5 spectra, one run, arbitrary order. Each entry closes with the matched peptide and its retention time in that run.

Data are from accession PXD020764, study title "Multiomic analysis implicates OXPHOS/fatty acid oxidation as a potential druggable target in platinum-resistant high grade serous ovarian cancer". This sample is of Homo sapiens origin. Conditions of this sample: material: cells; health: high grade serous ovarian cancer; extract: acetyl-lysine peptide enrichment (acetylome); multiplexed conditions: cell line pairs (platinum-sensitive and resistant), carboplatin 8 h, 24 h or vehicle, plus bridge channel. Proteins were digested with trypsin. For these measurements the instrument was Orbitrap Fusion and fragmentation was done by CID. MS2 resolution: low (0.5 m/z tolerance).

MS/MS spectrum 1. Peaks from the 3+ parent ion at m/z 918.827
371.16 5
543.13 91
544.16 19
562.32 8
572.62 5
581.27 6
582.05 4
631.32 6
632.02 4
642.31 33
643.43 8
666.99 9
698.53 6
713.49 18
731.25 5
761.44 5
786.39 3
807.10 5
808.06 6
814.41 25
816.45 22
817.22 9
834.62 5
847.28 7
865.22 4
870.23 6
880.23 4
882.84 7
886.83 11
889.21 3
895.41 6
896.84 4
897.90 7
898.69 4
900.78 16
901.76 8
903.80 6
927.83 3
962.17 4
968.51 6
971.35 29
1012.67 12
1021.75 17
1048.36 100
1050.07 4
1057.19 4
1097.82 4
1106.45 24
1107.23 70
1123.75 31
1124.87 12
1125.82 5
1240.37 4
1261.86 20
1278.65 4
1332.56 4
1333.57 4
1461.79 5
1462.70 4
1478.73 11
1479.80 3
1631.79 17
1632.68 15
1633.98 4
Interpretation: [TMT6plex]-GDVASC[Carbamidomethyl]NTQVAEK[Acetyl]PVLTAVPGITR
How sure: 99%
Could also be: none close
What each peak is:
1048.36  y19^2 or b18-H2O^2
543.13  y5
642.31  y6
1123.75  y11
971.35  b16^2
814.41  y8
1106.45  b19^2
816.45  b13^2
544.16  y5 13C
713.49  y7
1021.75  b17^2
1631.79  b13
1632.68  b13 13C
1012.67  b17-H2O^2
1124.87  y11 13C
666.99  b11^2
643.43  y6 13C
562.32  y11^2
968.51  y18^2
371.16  y3-H2O
1461.79  b12
731.25  b12^2
1240.37  b22^2
1057.19  b18^2
1462.70  b12 13C
865.22  b14^2
1332.56  b11
Elution time: 88.6 minutes

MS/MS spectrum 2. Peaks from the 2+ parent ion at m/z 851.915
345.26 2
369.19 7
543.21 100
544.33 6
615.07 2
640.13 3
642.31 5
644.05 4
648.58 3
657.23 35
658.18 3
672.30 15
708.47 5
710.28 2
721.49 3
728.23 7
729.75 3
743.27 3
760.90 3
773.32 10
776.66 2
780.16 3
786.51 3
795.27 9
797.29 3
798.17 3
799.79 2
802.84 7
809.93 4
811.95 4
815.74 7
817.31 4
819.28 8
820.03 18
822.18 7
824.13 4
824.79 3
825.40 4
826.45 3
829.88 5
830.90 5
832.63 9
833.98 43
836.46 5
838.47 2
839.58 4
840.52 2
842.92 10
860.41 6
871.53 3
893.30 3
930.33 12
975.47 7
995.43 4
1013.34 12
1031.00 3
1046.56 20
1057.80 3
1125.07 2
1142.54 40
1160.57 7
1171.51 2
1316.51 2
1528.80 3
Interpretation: [Acetyl]-ASSVGNVADSTEPTK[Acetyl]R
How sure: 99%
Could also be: none close
What each peak is:
543.21  y4
1142.54  b12-H2O
657.23  b7
1046.56  y9
672.30  y5
1013.34  b11-H2O
930.33  b10
842.92  precursor-H2O^2
773.32  y6
795.27  y15^2
975.47  y8
1160.57  b12
369.19  b4-H2O
728.23  b8
544.33  y4 13C
860.41  y7
708.47  y13^2
825.40  b9-H2O
658.18  b7 13C
640.13  b7-NH3
1316.51  y12
710.28  b8-H2O
345.26  y2
Elution time: 28.6 minutes

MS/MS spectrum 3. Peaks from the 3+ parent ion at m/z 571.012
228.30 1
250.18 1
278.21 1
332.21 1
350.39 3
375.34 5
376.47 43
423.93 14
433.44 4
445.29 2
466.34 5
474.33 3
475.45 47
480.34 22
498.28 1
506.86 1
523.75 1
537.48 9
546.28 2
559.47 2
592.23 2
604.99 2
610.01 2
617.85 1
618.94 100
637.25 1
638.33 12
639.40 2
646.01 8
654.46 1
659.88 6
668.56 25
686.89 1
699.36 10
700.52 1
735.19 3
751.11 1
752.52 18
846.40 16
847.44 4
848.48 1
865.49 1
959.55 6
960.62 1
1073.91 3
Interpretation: [TMT6plex]-VEAK[Acetyl]FINYVK[TMT6plex]
How sure: 99%
Could also be: none close
What each peak is:
618.94  b8^2
475.45  y2
376.47  y1
668.56  b9^2
480.34  b6^2
752.52  y4
846.40  b5
423.93  b5^2
638.33  y3
699.36  b4
537.48  b7^2
959.55  b6
433.44  y5^2
847.44  b5 13C
350.39  b4^2
639.40  y3 13C
700.52  b4 13C
960.62  b6 13C
Elution time: 93.3 minutes

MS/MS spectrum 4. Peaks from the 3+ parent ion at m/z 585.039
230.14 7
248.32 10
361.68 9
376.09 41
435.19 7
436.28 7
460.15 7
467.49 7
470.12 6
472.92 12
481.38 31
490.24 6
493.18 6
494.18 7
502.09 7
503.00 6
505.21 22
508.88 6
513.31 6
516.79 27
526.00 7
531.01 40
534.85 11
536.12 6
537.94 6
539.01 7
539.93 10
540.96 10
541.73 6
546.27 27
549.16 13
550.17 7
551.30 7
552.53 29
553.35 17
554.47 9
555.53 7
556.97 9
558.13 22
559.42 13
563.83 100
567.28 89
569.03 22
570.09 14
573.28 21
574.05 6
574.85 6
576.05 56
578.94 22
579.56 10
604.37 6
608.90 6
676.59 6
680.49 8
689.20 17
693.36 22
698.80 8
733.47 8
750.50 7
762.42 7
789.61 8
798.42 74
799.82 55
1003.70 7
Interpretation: [TMT6plex]-K[TMT6plex]YPNVFK[Acetyl]K[TMT6plex]
How sure: 95%
Could also be: none close
What each peak is:
376.09  y1
531.01  b5^2
481.38  b4^2
546.27  y2
693.36  y3
578.94  precursor-H2O^3
689.20  b7^2
559.42  a1
733.47  b2-NH3
1003.70  y6
750.50  b2
604.37  b6^2
Elution time: 58.8 minutes

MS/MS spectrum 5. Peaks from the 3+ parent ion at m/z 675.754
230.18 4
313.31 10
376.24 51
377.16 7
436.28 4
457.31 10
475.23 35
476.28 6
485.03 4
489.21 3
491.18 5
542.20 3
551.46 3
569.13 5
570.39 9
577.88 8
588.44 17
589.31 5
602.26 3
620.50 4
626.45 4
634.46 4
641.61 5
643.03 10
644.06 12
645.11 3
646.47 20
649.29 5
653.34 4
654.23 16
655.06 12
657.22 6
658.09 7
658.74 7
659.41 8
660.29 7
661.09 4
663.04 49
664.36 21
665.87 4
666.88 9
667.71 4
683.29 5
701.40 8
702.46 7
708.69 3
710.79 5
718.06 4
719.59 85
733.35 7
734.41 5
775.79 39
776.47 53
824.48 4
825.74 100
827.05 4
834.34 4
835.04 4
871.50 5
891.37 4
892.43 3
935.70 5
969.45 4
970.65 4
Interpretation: [TMT6plex]-QADVNLVNAK[Acetyl]LLVK[TMT6plex]
How sure: 99%
Could also be: none close
What each peak is:
825.74  b13^2
719.59  b11^2
376.24  y1
663.04  b10^2
775.79  b12^2
475.23  y2
588.44  y3
654.23  b10-NH3^2 or b10-H2O^2
643.03  b4
457.31  y2-H2O
570.39  y3-H2O
701.40  y4
377.16  y1 13C
476.28  y2 13C
589.31  y3 13C
871.50  y5
969.45  b7
Elution time: 100.0 minutes